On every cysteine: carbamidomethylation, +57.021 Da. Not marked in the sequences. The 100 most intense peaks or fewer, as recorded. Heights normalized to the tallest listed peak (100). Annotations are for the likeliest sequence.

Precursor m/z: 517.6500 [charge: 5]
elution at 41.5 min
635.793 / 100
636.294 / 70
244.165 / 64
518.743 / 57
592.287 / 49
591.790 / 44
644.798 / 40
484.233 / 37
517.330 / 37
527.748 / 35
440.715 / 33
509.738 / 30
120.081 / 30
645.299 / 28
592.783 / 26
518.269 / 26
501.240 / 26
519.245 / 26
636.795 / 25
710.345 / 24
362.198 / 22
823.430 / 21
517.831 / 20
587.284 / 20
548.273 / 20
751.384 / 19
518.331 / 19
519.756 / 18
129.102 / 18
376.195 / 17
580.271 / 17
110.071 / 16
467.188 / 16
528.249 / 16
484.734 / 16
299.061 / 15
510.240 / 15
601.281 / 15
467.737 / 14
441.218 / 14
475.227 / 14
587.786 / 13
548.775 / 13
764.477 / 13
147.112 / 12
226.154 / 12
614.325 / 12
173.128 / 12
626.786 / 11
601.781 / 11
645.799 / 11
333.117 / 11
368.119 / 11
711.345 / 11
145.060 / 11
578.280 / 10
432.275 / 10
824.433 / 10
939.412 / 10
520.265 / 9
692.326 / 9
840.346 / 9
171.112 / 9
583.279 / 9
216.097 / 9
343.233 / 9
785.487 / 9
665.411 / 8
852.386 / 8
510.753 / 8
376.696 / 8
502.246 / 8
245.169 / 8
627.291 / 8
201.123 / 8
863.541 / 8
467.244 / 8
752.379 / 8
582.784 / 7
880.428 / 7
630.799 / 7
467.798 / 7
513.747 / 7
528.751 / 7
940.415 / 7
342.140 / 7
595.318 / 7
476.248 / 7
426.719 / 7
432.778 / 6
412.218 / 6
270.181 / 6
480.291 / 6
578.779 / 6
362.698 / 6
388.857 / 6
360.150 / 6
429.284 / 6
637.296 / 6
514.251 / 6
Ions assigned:
* 147.112 = y1 +K
* 244.165 = y2 +P
* 343.233 = y3 +V
* 480.291 = y4 +H
* 595.318 = y5 +D
* 710.345 = y6 +D
* 823.430 = y7 +I
* 412.218 = y7^2
* 476.248 = y8^2 +Q
* 548.273 = y10^2 +GS
* 591.790 = y11^2 +S
* 129.102 = y1-H2O
* 226.154 = y2-H2O
* 467.244 = y8-H2O^2
* 467.737 = y8-NH3^2
* 510.753 = y9-H2O^2
* 582.784 = y11-H2O^2
* 583.279 = y11-NH3^2
* 360.150 = SGSQ internal
* 368.119 = DDH internal
* 467.188 = DDHV internal
* 110.071 = immonium H
* 120.081 = immonium F
* 245.169 = y2 M+1
* 548.775 = y10^2 M+1
* 592.287 = y11^2 M+1
* 592.783 = y11^2 M+2
* 711.345 = y6 M+1
* 824.433 = y7 M+1
Hits: {"[Acetyl]-GMRDLHESSFSLSGSQIDDHVPK": 0.90}
Formula: C109H170N32O39S
Error: +4.3 ppm
Bonds covered: 10 of 22
Protein: Dihydropyrimidinase-related protein 5 (DPYSL5, Q9BPU6)
Location: 524-546
Organism: Homo sapiens

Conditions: organism=Homo sapiens. Fragmentation mode: HCD.